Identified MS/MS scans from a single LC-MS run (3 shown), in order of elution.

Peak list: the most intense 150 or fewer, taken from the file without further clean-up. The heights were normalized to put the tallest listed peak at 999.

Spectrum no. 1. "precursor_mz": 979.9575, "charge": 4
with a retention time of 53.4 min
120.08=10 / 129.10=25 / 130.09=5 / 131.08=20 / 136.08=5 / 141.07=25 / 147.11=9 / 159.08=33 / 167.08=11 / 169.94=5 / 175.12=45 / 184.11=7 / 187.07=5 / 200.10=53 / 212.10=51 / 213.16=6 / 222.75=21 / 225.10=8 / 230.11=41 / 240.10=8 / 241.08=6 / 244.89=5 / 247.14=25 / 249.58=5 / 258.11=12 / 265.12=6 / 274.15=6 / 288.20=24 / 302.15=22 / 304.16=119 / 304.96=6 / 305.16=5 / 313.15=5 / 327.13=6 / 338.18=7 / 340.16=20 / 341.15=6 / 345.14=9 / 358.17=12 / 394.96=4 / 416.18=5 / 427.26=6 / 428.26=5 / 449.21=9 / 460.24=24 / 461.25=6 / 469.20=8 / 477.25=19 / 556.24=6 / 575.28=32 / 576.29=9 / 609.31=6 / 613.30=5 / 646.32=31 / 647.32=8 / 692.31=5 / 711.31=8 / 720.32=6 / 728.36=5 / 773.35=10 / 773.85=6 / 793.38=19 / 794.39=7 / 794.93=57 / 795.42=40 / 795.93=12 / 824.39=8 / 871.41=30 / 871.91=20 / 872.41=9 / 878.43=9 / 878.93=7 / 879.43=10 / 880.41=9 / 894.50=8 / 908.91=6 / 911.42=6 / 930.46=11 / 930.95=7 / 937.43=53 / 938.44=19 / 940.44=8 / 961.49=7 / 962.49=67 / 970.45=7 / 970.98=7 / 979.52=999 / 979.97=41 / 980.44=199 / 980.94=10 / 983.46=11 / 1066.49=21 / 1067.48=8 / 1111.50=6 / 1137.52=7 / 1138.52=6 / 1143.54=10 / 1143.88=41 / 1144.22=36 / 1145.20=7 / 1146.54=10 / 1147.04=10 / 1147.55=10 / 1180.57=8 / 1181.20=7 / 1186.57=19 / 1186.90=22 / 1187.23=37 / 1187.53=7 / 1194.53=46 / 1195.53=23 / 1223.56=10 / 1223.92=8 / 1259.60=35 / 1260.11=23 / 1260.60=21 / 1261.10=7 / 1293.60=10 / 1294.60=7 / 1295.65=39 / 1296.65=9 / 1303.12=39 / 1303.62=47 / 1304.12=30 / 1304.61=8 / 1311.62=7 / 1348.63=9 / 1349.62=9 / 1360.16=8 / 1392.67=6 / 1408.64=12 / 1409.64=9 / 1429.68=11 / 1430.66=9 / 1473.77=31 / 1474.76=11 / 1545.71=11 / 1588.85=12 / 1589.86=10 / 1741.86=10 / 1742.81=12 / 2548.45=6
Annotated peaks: y2 304.16; y9 937.43; AQ internal 200.10; b3-18 212.10; y25(2+) isotope 1303.62; y12 1194.53; y1 175.12; y33(3+) isotope 1143.88; b3 230.11; y25(2+) 1303.12; y34(3+) 2nd isotope 1187.23; y33(3+) 2nd isotope 1144.22; y24(2+) 1259.60; b2 159.08; y5 575.28; y6 646.32; y25(2+) 2nd isotope 1304.12; y17(2+) 871.41; b2-18 141.07; y12 isotope 1195.53; y24(2+) isotope 1260.11; y34(3+) isotope 1186.90; y24(2+) 2nd isotope 1260.60; y10 1066.49; a2 131.08; y17(2+) isotope 871.91; b4-18 340.16; y7 793.38; y34(3+) 1186.57; y9 isotope 938.44; y14 1408.64; b4 358.17; QE internal 258.11; y19(2+) 983.46; y15 1545.71; y33(3+) 1143.54; y13 1293.60; y22(2+) 2nd isotope 1147.55; y22(2+) 1146.54; y22(2+) isotope 1147.04; imm. F 120.08; y15(2+) 773.35; y17(2+) 2nd isotope 872.41; y14 isotope 1409.64; QES internal 345.14; y5 isotope 576.29; y8 880.41; b5-18 469.20; SH internal 225.10; y6 isotope 647.32; y10 isotope 1067.48; QE-18 internal 240.10; y18-18(2+) 930.95; y11 1137.52; y13 isotope 1294.60; y24(2+) 3rd isotope 1261.10; b25(2+) 1311.62; SHI internal 338.18; y7 isotope 794.39; y11 isotope 1138.52; y15(2+) isotope 773.85; b4-17 341.15; b6-18 556.24; QES-18 internal 327.13; y2 isotope 305.16; AQES internal 416.18; EG internal 187.07
Sequences that fit:
* GTAQESQEAASHISPELNVSHPVHDVGAEGSFAGVDER with an M+2 precursor	very high, 99%
Bond coverage: 22 of 37
Order taken from the database: G1-T2, S6-I13, P15-E16, L17-V19, S20-H21, P22-V23, G34-D36

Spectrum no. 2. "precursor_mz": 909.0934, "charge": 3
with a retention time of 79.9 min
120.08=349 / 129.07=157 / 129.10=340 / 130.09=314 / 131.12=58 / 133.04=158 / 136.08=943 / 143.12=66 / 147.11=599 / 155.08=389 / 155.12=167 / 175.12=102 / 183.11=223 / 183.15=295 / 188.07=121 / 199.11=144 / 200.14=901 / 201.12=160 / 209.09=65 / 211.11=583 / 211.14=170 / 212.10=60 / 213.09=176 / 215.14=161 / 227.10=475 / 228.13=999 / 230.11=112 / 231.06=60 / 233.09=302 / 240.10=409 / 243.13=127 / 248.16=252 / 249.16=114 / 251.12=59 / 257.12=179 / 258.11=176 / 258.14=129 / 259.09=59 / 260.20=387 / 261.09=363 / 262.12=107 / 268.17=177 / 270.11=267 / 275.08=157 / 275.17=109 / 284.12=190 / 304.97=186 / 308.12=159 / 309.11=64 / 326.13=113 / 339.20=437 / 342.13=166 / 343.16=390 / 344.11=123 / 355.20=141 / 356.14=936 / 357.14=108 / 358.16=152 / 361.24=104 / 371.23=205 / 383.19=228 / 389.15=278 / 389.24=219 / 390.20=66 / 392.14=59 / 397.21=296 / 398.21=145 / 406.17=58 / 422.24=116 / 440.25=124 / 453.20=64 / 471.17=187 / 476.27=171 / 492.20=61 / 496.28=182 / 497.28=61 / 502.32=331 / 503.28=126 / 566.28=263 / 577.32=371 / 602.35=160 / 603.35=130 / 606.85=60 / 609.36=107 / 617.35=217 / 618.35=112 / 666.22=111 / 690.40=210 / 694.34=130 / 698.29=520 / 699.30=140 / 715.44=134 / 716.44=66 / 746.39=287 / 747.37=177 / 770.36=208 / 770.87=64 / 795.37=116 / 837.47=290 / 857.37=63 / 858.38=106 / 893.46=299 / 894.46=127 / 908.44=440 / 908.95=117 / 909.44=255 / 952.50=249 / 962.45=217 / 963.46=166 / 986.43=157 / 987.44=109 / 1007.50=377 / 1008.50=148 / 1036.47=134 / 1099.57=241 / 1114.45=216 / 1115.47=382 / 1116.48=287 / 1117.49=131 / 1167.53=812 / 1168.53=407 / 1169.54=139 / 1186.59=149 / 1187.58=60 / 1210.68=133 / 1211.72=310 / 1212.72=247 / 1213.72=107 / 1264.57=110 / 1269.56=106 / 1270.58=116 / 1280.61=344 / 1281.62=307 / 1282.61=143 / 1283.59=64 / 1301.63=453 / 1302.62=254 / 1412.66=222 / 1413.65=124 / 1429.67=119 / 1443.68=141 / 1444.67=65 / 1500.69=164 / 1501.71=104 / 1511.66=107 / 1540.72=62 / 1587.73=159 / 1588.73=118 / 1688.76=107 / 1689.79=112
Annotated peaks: b2 228.13; imm. Y 136.08; PEE internal 356.14; a2 200.14; y9 1167.53; y1 147.11; b2-17 211.11; b6 698.29; PIQ internal 339.20; y9 isotope 1168.53; b3 343.16; y2 260.20; y8 1007.50; imm. F 120.08; y10 1280.61; y1-18 129.10; y4 502.32; y1-17 130.09; y10 isotope 1281.62; y7 893.46; y6 746.39; y3 389.24; y5 617.35; y3-18 371.23; DPE internal 342.13; y12 1500.69; y13 1587.73; SGY internal 308.12; imm. C(cam) 133.04; EDL internal 358.16; y8 isotope 1008.50; y10 2nd isotope 1282.61; y11 1443.68; b6 isotope 699.30; y9 2nd isotope 1169.54; PEEPIQ internal 694.34; y7 isotope 894.46; PIQT internal 440.25; y13 isotope 1588.73; b3-17 326.13; y5 isotope 618.35; b12-17 1264.57; y14 1688.76; y12 isotope 1501.71; y11 isotope 1444.67; PEEP internal 453.20; b14-17 1540.72; FED internal 392.14
Sequences that fit:
* NLDPEEPIQTSGYIC(cam)NFEDLEIK with an M+1 precursor	very high, 99%
Bond coverage: 17 of 22
Organism: Mus musculus
Order taken from the database: N1-L2, P4-E6, P7-Q9

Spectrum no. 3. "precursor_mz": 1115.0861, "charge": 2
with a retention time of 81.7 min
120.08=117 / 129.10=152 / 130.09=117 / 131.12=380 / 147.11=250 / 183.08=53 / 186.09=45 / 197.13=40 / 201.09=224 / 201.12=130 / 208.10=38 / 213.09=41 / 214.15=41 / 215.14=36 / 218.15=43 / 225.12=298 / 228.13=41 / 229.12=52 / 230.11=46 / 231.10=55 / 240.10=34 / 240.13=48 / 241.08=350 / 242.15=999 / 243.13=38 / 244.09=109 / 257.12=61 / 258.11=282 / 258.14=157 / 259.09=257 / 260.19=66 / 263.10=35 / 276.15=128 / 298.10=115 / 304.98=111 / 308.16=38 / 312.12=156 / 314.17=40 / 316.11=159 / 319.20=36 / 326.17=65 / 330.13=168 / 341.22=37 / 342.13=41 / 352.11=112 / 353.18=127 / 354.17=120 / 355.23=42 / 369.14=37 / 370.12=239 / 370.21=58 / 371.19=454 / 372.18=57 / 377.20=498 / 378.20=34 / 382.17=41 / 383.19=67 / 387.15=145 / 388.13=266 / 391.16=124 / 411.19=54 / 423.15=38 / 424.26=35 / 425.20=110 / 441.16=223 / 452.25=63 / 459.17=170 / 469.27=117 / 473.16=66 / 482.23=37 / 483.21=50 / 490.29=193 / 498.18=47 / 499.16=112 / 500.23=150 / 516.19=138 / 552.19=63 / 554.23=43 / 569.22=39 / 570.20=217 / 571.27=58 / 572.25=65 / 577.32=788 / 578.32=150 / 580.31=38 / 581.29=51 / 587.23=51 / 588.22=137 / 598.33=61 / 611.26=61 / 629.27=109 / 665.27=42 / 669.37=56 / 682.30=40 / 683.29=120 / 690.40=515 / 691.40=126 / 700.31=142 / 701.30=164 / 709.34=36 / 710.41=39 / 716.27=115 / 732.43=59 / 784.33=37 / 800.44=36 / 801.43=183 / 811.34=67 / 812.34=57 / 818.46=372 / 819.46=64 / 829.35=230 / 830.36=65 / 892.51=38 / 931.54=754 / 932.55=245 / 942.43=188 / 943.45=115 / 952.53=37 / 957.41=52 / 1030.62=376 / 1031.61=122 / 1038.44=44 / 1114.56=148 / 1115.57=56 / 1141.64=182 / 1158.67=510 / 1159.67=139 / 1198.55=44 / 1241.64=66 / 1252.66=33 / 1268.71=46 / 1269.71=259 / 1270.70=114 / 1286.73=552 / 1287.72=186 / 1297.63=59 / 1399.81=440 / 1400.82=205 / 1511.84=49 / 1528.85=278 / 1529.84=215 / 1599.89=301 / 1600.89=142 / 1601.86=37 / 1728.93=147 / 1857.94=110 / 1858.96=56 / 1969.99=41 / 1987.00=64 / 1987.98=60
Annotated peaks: b2 242.15; y5 577.32; y8 931.54; y11 1286.73; y6 690.40; y10 1158.67; y3 377.20; b3 371.19; y12 1399.81; y9 1030.62; y7 818.46; EE-18 internal 241.08; y14 1599.89; b2-17 225.12; QE internal 258.11; y13 1528.85; EEE internal 388.13; y11-17 1269.71; EE internal 259.09; y1 147.11; y8 isotope 932.55; EEE-18 internal 370.12; b7 829.35; EA internal 201.09; y13 isotope 1529.84; y12 isotope 1400.82; y4 490.29; b8 942.43; y11 isotope 1287.72; y7-17 801.43; y10-17 1141.64; EEEA internal 459.17; EEA internal 330.13; y2-18 258.14; EEA-18 internal 312.12; y1-18 129.10; y5 isotope 578.32; b4 500.23; y15 1728.93; QEE internal 387.15; b6 700.31; y14 isotope 1600.89; y10 isotope 1159.67; QEEE internal 516.19; LS internal 201.12; y2 276.15; b3-18 353.18; y6 isotope 691.40; b3-17 354.17; b6-17 683.29; y1-17 130.09; LQQV internal 469.27; y11-17 isotope 1270.70; b5 629.27; b7-18 811.34; y7 isotope 819.46; y17 1987.00; b5-18 611.26; QQ internal 257.12; b11 1297.63; LQQ internal 370.21; b7-17 812.34; TE internal 231.10; EA-18 internal 183.08; b4-17 483.21; y13-17 1511.84; y11-18 1268.71; QE-28 internal 230.11; b10 1198.55; LQL internal 355.23; a2 214.15; y17-17 1969.99; TE-18 internal 213.09; QV internal 228.13; AEL internal 314.17; b6-18 682.30; LT-18 internal 197.13; EL internal 243.13; QVL internal 341.22; b4-18 482.23; QEE-18 internal 369.14; LT internal 215.14; y14(2+) 800.44; QE-18 internal 240.10
Sequences that fit:
* LQEEEAELQQVLQLSLTEK with an M+1 precursor	very high, 99%
Bond coverage: 17 of 18
Organism: Mus musculus
Order taken from the database: L1-Q2

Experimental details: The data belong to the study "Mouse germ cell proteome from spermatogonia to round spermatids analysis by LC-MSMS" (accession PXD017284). Sample from Mus musculus. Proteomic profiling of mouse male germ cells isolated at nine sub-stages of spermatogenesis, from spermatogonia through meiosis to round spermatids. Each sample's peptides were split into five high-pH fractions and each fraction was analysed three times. Sample conditions: material: male germ cells; time: round spermatids; fraction: fraction 1. The digest was prepared with trypsin. Instrument used: Q Exactive HF. Fragmentation used: HCD.